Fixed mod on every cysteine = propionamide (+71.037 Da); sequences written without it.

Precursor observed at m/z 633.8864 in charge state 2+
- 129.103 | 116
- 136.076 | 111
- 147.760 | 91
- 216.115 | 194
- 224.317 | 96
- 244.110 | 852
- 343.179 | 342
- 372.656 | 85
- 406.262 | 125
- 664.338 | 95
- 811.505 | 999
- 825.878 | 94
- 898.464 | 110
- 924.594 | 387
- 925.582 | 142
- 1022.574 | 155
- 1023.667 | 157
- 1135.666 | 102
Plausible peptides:
- GWVLPVRDVLI | 99%
Chemical formula: C61H99N15O14 | Theoretical neutral mass: 1265.7496 Da | Precursor mass error: +6.8 ppm | Bond coverage: 5 of 10 | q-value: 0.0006 | From protein: Formate--tetrahydrofolate ligase (fhs, A0A1M6DXT7) | Residues: 534-544 | Precursor neutral mass: 1265.758 Da | Peptide ends: one end was not made by the enzyme
Identified fragments: [(216.115, "a2"), (244.110, "b2"), (343.179, "b3"), (406.262, "y7 2+"), (811.505, "y7"), (924.594, "y8"), (1022.574, "b9"), (1023.667, "y9"), (1135.666, "b10")]

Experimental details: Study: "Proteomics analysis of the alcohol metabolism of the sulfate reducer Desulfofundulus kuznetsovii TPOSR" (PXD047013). The sample was obtained from Desulfofundulus sp. TPOSR. The peptides come from proteins digested with trypsin. Fragmentation was carried out by HCD, with Orbitrap Exploris 480 as the instrument.